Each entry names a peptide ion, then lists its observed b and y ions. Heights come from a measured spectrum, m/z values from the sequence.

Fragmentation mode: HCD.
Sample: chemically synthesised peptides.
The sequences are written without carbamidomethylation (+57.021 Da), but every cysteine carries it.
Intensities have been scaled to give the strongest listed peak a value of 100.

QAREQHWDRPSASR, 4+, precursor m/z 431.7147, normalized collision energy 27
	175.1190	4 "y1"
	259.1401	3 "y5++"
	262.1510	1 "y2"
	333.1881	4 "y3"
	337.1906	12 "y6++"
	371.1846	17 "y9+++"
	375.6857	8 "b6++"
	394.7041	28 "y7++"
	403.1954	2 "b9+++"
	413.8708	4 "y10+++"
	420.2201	15 "y4"
	456.8849	2 "y11+++"
	468.7254	1 "b7++"
	485.2467	12 "b4"
	487.7438	100 "y8++"
	488.2360	46 "b12+++"
	508.9187	8 "y12+++"
	517.2729	12 "y5"
	526.2388	2 "b8++"
	532.5977	26 "y13+++"
	556.2732	19 "y9++"
	613.3052	13 "b5"
	620.3025	2 "y10++"
	750.3641	2 "b6"

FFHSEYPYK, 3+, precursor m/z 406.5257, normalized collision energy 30
	147.1128	44 "y1"
	204.1181	23 "y3++"
	216.6051	1 "b3++"
	260.1212	3 "b4++"
	310.1761	54 "y2"
	324.6425	5 "b5++"
	407.2289	100 "y3"
	432.2030	27 "b3"
	462.2165	39 "y7++"
	519.2350	11 "b4"
	535.7507	22 "y8++"
	570.2922	22 "y4"
	648.2776	18 "b5"
	699.3348	4 "y5"
	786.3668	43 "y6"
	811.3409	9 "b6"
	923.4258	3 "y7"

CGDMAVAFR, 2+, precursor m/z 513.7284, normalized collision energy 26
	175.1190	27 "y1"
	218.0594	29 "b2"
	322.1874	16 "y2"
	333.0863	100 "b3"
	393.2245	76 "y3"
	464.1268	14 "b4"
	492.2929	73 "y4"
	535.1639	18 "b5"
	563.3300	96 "y5"
	634.2324	4 "b6"
	694.3705	66 "y6"
	809.3975	59 "y7"
	866.4189	35 "y8"

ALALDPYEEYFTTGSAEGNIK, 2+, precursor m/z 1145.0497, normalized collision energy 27
	185.1284	20 "b2"
	256.1656	63 "b3"
	484.2766	31 "b5"
	775.3945	47 "y8"
	873.4352	13 "b8"
	876.4421	35 "y9"
	903.4150	100 "y16++"
	977.4898	61 "y10"
	1124.5582	59 "y11"
	1287.6216	35 "y12"
	1416.6642	37 "y13"
	1545.7068	14 "y14"
	1708.7700	12 "y15"
	1805.8229	84 "y16"
	1920.8497	16 "y17"

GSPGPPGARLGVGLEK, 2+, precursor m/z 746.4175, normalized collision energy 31
	145.0608	1 "b2"
	147.1128	11 "y1"
	242.1135	2 "b3"
	276.1554	8 "y2"
	299.1350	4 "b4"
	389.2395	1 "y3"
	446.2609	6 "y4"
	548.8273	7 "y11++"
	597.3537	48 "y12++"
	602.3508	1 "y6"
	621.2991	1 "b8"
	625.8644	13 "y13++"
	674.3908	100 "y14++"
	715.4349	1 "y7"
	717.9068	5 "y15++"
	777.4002	1 "b9"
	947.5057	1 "b11"
	999.5945	4 "y10"
	1046.5741	2 "b12"
	1096.6473	22 "y11"
	1103.5956	2 "b13"
	1193.7001	11 "y12"
	1216.6797	4 "b14"
	1250.7216	13 "y13"
	1345.7223	4 "b15"
	1347.7743	3 "y14"

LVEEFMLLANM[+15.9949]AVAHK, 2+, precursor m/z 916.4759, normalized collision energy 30
	147.1128	10 "y1"
	213.1598	54 "b2"
	284.1717	28 "y2"
	342.2024	35 "b3"
	355.2088	55 "y3"
	454.2773	11 "y4"
	471.2449	35 "b4"
	525.3143	9 "y5"
	618.3134	32 "b5"
	681.3571	14 "y12++"
	745.8784	9 "y13++"
	749.3538	44 "b6"
	786.3927	54 "y7"
	810.3997	49 "y14++"
	857.4298	100 "y8"
	862.4379	30 "b7"
	970.5139	95 "y9"
	1083.5979	80 "y10"
	1214.6384	64 "y11"
	1361.7068	39 "y12"

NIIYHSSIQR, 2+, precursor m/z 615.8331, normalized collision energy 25
	175.1190	14 "y1"
	228.1343	93 "b2"
	303.1775	4 "y2"
	341.2183	62 "b3"
	364.1959	24 "y6++"
	416.2616	4 "y3"
	445.7276	28 "y7++"
	502.2696	89 "y8++"
	503.2936	26 "y4"
	504.2816	10 "b4"
	558.8116	15 "y9++"
	590.3256	57 "y5"
	641.3406	10 "b5"
	727.3846	77 "y6"
	890.4479	100 "y7"
	1003.5320	64 "y8"